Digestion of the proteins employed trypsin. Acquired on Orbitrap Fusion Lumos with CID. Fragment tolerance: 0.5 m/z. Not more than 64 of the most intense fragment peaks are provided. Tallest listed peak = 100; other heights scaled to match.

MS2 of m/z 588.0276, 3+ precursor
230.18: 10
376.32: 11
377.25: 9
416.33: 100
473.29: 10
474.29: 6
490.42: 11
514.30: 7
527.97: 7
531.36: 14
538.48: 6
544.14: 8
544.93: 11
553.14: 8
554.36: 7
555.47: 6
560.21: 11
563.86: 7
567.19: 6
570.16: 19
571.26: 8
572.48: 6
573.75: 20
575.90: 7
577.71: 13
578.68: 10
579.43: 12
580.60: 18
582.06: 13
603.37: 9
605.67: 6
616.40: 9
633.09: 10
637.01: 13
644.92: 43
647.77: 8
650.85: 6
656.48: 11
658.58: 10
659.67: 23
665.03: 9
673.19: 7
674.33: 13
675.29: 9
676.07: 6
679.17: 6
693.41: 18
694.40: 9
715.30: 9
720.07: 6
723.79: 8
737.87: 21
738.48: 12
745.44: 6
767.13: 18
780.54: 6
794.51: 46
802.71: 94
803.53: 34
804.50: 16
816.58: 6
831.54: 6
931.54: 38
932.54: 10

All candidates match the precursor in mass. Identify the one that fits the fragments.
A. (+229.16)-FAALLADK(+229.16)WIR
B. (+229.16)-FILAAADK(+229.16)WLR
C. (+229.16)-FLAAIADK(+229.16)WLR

Chosen: B ((+229.16)-FILAAADK(+229.16)WLR). Count the b and y ions that match: 12 for A, 18 for B and 14 for C.

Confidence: 99%
Marked peaks: y4 = 831.54; y4(2+) = 416.33; y7(2+) = 544.93; y8(2+) = 580.60; y9(2+) = 637.01; y10(2+) = 693.41; b2 = 490.42; b3 = 603.37; b4 = 674.33; b5 = 745.44; b6 = 816.58; b7 = 931.54; b8(2+) = 644.92; b9(2+) = 737.87; b10(2+) = 794.51; b4-18 = 656.48; prec-18(3+) = 582.06; b7 iso1 = 932.54